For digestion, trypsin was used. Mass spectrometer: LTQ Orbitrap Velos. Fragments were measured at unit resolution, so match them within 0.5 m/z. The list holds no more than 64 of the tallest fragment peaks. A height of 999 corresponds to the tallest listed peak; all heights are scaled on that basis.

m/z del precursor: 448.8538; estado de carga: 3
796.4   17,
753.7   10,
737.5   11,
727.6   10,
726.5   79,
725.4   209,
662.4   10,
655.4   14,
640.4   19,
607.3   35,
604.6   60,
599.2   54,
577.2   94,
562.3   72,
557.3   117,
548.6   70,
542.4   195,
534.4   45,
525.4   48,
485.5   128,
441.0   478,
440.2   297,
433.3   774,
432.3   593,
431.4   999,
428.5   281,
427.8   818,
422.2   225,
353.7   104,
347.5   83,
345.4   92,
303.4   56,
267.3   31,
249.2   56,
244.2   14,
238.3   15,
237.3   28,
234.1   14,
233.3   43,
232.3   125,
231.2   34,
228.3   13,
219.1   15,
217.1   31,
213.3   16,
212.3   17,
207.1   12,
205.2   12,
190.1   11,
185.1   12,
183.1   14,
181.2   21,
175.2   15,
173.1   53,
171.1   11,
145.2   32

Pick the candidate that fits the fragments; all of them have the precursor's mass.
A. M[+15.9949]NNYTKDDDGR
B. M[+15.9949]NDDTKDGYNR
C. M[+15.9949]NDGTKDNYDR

(A)
Count of matched b and y ions: 10 for A, 4 for B and 4 for C.

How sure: 99%
Identified fragments: 232.3: y2, 347.5: y3, 433.3: b7-H2O(2+), 485.5: y8(2+), 542.4: y9(2+), 557.3: b9(2+), 577.2: y5